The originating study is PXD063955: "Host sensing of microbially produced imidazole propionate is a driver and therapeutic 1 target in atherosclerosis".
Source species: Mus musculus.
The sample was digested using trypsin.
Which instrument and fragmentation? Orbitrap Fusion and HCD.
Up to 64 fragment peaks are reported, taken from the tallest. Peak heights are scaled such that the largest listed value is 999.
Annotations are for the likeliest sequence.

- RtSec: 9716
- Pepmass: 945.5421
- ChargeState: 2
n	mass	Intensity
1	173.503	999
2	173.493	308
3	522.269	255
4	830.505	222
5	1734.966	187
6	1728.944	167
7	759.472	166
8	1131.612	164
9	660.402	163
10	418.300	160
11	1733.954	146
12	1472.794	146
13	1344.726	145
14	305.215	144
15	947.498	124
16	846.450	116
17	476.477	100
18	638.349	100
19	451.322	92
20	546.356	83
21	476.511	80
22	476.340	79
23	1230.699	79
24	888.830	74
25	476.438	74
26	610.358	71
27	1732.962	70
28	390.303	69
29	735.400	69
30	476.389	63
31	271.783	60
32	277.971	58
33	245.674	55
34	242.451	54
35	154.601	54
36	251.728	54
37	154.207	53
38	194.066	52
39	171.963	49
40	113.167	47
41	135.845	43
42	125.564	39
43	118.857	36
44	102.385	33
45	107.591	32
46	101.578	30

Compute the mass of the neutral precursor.
Computed: 1889.070 Da. Method: (m/z − 1.00728) × 2.

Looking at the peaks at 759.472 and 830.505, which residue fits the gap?
It works out to 71.033, which fits alanine (A) (residue mass 71.037).

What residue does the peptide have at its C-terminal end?
Arginine, R.

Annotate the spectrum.
y4 at 522.27, y8 at 846.45, y9 at 947.50, y11 at 1131.61, y12 at 1230.70, y13 at 1344.73, y14 at 1472.79, b1 at 418.30, b2 at 546.36, b3 at 660.40, b4 at 759.47, b5 at 830.51, a1 at 390.30, intact tag at 305.22

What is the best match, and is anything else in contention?
(tmtpro)-LQNVAITGPAVPYSR 0.99

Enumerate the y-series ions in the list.
y4, y8, y9, y11, y12, y13 and y14.